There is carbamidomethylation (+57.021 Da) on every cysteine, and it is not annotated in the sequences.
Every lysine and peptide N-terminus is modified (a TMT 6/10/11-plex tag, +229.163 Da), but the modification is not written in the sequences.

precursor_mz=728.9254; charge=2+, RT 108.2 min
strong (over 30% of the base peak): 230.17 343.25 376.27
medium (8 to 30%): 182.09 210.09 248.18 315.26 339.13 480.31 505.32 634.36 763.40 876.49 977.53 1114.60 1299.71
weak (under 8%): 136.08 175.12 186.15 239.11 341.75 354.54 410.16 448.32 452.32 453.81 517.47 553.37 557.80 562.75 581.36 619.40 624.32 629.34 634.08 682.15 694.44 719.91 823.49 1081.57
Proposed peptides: {"LHTLEEEK": "99%"}
Modifications: only the fixed ones
Elemental formula: C59[13C]8H111N13[15N]2O20
Calculated mass: 1455.8339 Da
Precursor mass error: +1.6 ppm
Matched intensity: 71%
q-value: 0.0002
Organism: Homo sapiens
Order not shown by the fragments: none
Peaks accounted for:
- cleaved tag, 230.17
- int HT, 239.11
- a1, 315.26
- b1, 343.25
- y1, 376.27
- a2, 452.32
- b2, 480.31
- y2, 505.32
- a3, 553.37
- y7++, 557.80
- b3, 581.36
- y3, 634.36
- b4, 694.44
- precursor-H2O++, 719.91
- y4, 763.40
- b5, 823.49
- y5, 876.49
- y6, 977.53
- b7, 1081.57
- y7, 1114.60

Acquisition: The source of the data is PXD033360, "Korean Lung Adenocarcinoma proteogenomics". Organism(s): Homo sapiens. Sample conditions: material: lung tissue; clinical group: never-smoker lung adenocarcinoma without EGFR or ALK alteration; extract: tryptic peptides, high-pH reversed-phase fraction, global proteome; fraction: 10. Proteins were digested with trypsin. Note that the data were acquired on Q Exactive with HCD fragmentation.